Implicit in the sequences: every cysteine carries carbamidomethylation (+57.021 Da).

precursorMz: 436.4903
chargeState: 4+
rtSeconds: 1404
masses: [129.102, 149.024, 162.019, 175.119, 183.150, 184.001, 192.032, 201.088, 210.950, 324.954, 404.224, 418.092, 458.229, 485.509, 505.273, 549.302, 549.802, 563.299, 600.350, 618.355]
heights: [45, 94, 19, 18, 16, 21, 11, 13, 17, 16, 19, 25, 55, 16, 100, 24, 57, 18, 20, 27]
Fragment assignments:
505.273 y4
458.229 b8^2
618.355 y5
600.350 y5-18
404.224 y3
175.119 y1
563.299 b10^2
201.088 int AE
Candidates:
1) REETKAEAPLLTQTR	highly likely
PTMs: none
Monoisotopic mass: 1741.9323 Da
Precursor error: -0.1 ppm
Explained intensity: 43%
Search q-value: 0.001
Source protein: Sodium channel modifier 1 (SCNM1, Q9BWG6)
Species: Homo sapiens
Observed mass: 1741.932 Da
Order not fixed by the main ion series: R1-A8, P9-L10, Q13-T14

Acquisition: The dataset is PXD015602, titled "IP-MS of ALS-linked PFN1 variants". The sample was taken from Homo sapiens. Digestion was done with trypsin. These are HCD spectra acquired on Q Exactive.